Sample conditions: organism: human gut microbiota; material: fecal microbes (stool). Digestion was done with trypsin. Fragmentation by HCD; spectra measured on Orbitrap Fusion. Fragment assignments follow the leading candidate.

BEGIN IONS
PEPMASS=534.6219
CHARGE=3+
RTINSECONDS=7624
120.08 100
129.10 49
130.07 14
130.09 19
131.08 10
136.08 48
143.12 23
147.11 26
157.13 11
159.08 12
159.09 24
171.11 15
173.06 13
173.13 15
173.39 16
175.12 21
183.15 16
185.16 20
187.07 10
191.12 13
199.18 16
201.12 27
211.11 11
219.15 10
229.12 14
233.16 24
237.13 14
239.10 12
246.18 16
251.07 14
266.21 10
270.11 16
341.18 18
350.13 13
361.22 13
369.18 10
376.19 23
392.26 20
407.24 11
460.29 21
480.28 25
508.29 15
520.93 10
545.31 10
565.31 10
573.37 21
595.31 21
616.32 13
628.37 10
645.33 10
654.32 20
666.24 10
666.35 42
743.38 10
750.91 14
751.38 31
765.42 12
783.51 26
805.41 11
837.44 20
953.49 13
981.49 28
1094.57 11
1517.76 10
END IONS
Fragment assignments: 147.11 [y1 +K], 246.18 [y2 +V], 480.28 [y4 +SF], 595.31 [y5 +D], 666.35 [y6 +A], 765.42 [y7 +V], 981.49 [y9 +SE], 1094.57 [y10 +I], 616.32 [y11++ +H], 750.91 [y14++ +GLV], 159.08 [b2 +TG], 508.29 [b5 +LVH], 837.44 [b8 +ISE], 129.10 [y1-H2O], 130.09 [y1-NH3], 131.08 [a2], 350.13 [internal DSF], 120.08 [Imm-F]
ID: TGLVHISEVADSFVK (0.99)
Chemical formula: C72H116N18O23
Precursor error: -1.4 ppm
Cleavages seen: 11 of 14
Observed mass: 1600.844 Da